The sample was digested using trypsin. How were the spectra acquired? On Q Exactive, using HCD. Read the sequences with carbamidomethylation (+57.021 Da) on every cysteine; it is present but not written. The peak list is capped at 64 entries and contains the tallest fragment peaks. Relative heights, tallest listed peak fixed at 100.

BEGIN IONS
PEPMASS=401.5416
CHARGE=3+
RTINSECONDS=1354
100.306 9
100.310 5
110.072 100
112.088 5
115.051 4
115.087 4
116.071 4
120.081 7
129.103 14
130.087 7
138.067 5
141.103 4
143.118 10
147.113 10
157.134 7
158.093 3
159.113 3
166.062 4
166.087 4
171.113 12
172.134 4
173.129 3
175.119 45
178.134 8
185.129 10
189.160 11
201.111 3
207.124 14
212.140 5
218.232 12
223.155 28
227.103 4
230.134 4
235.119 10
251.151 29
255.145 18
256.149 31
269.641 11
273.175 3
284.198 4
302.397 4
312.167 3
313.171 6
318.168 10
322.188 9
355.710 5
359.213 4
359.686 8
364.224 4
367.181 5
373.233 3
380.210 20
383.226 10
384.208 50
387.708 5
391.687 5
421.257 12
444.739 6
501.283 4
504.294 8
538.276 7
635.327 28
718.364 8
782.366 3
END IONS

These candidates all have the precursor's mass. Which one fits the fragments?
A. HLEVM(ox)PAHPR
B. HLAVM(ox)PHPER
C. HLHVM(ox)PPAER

B, peptide HLAVM(ox)PHPER. Number of matched b and y ions: 2 for A, 11 for B and 2 for C.

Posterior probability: 0.99
Fragment annotation:
imm. H: 110.072
imm. R-NH3: 112.088
internal AV-CO: 143.118
internal LA-CO: 157.134
y1-NH3+: 158.093
internal AV: 171.113
y1+: 175.119
internal LA: 185.129
y3++: 201.111
internal PH-CO: 207.124
a2+: 223.155
internal PE: 227.103
internal PH: 235.119
b2+: 251.151
y4++: 269.641
internal LAV: 284.198
y5++: 318.168
b3+: 322.188
y6-CH4SO++: 359.686
precursor-CH4SO+++: 380.210
y6++: 391.687
b4+: 421.257
b5-CH4SO+: 504.294
y4+: 538.276
y5+: 635.327
y6-CH4SO+: 718.364
y6+: 782.366